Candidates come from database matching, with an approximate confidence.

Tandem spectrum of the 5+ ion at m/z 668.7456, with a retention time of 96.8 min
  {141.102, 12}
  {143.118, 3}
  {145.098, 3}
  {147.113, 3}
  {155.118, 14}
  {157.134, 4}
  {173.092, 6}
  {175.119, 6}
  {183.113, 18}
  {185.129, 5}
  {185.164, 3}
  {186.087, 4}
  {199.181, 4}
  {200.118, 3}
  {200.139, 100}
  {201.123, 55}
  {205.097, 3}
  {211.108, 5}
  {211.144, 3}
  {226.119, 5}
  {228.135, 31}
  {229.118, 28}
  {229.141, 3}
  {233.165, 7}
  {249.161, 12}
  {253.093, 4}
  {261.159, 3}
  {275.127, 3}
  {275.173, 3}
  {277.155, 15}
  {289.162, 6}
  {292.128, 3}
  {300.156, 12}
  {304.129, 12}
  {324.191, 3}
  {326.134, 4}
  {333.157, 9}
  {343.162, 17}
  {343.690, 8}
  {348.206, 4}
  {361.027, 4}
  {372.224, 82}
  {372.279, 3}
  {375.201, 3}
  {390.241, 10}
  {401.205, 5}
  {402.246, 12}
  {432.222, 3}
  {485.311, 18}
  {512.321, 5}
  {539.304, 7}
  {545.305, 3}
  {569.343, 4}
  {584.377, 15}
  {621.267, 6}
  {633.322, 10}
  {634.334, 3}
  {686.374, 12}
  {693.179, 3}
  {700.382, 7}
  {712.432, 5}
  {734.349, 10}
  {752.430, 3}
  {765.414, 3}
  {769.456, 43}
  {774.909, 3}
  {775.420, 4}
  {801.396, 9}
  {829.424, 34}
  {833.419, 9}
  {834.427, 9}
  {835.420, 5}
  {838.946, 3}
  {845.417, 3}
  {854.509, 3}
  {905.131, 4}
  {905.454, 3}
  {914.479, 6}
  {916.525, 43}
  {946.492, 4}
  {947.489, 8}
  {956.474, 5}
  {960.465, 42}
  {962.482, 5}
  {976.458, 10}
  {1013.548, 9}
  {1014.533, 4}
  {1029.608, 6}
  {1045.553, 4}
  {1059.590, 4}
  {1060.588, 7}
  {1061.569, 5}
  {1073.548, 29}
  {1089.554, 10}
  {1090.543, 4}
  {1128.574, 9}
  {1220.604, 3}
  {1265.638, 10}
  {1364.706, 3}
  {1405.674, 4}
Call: NIDLATPLHHTWTYQALVHDVLDFHLNR - 99%
Chemical formula: C153H227N43O42 | Mass error: -1.0 ppm | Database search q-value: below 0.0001 | Protein: Sec1 family domain-containing protein 1 (SCFD1, A0AAA9RXC4) | Location: 263-290 | Observed mass: 3338.692 Da | Residues the ladder does not order: N1-I2, L4-Y14, A16-L17
Peak identities: a2 (200.139), b2 (228.135), b3 (343.162), internal DLA (300.156), y3 (402.246), y5 (686.374), y10^2+ (633.322), y10 (1265.638), y6 (801.396), y9 (1128.574), y8 (1013.548), y5^2+ (343.690), y4 (539.304), y7 (914.479), y1 (175.119), y2 (289.162), b2-17 (211.108), y16-17^2+ (962.482), y6^2+ (401.205), b3-17 (326.134), internal PLH (348.206), y14^2+ (838.946), y13^2+ (774.909), y11 (1364.706)
Apparently also in the isolation window: RLLEGMEM[Oxidation]IFGQVIPGAK, charge 3, m/z 669.03; its peaks: y1 (147.113), y3 (275.173), y4 (372.224), y5 (485.311), b4 (512.321), b5 (569.343), y6 (584.377), b6 (700.382), y7 (712.432), y8 (769.456), b7 (829.424), y9 (916.525), b8 (976.458), y10 (1029.608)

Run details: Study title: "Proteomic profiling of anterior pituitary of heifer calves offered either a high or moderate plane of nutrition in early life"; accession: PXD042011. The sample was prepared from Bos taurus. Experimental condition: material: anterior pituitary; time: 21 weeks of age. Protease used: trypsin. Fragmentation: HCD; instrument: Q Exactive HF.